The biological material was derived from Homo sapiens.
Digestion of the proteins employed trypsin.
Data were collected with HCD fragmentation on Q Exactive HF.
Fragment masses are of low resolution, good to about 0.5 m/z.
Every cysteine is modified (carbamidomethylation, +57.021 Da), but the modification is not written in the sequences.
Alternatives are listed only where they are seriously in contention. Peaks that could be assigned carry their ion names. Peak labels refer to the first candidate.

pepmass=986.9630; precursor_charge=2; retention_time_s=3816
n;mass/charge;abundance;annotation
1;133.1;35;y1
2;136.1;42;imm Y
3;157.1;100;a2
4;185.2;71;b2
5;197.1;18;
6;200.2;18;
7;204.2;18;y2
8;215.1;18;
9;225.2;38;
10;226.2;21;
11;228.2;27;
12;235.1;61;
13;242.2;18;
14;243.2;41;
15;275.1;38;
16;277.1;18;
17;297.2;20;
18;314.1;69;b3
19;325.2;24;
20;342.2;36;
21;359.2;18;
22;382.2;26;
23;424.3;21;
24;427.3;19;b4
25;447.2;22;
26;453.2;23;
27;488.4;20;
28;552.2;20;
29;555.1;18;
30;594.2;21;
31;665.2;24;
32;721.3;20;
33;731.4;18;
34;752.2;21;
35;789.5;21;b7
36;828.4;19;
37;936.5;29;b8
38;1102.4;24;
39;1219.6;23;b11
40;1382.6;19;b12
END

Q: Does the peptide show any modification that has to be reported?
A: No, there is none to report.

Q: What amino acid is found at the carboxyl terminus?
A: N = asparagine.

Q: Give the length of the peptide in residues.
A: Peptide length = 17 residues.

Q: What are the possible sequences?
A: AIELQPHFPDAYCNLAN
Estimated confidence: firm, 99%
Next best: none found

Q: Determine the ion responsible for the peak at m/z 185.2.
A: For m/z 185.2, the assignment is b2: the first 2 residues (AI), charge 1+.

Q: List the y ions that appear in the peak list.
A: y1 and y2.

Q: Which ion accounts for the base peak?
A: Ion a2 is the peak at m/z 157.1: the first 2 residues (AI), charge 1+, minus CO.